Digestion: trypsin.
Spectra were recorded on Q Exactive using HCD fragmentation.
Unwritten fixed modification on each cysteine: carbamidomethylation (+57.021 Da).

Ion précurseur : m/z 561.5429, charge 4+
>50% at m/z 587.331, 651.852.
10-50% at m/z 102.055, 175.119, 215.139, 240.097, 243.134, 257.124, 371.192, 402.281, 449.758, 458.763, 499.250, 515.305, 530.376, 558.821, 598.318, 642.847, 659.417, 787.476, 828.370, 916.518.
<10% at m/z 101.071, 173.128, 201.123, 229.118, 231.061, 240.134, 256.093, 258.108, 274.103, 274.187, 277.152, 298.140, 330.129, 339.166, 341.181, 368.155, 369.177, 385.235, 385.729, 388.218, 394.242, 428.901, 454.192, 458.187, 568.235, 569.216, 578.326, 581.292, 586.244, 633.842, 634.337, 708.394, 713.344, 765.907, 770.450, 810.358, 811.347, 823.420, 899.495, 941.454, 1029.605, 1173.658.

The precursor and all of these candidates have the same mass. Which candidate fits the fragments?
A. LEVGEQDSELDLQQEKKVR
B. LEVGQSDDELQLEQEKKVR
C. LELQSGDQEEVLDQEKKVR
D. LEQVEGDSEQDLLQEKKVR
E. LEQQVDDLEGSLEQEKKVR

E.

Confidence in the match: very high
Fragment matches:
y1: 175.119
y2: 274.187
y3: 402.281
y4: 530.376
y5: 659.417
y6: 787.476
y6^2+: 394.242
y7: 916.518
y7^2+: 458.763
y8: 1029.605
y8^2+: 515.305
y9^2+: 558.821
y10: 1173.658
y10^2+: 587.331
y11^2+: 651.852
y12^2+: 708.394
y13^2+: 765.907
y14^2+: 823.420
b2: 243.134
b3: 371.192
b4: 499.250
b5: 598.318
b6: 713.344
b7: 828.370
b8: 941.454
y6-NH3: 770.450
y6-H2O^2+: 385.235
y6-NH3^2+: 385.729
y7-NH3: 899.495
y7-H2O^2+: 449.758
y10-H2O^2+: 578.326
y11-H2O^2+: 642.847
b5-NH3: 581.292
b7-H2O: 810.358
b7-NH3: 811.347
a2: 215.139
int(SL-CO): 173.128
int(SL): 201.123
int(DL): 229.118
int(DD): 231.061
int(EQ-H2O): 240.097
int(EGS-H2O): 256.093
int(QQ): 257.124
int(EQ): 258.108
int(EGS): 274.103
int(VDD): 330.129
int(QVDD): 458.187
imm Q: 101.071
imm E: 102.055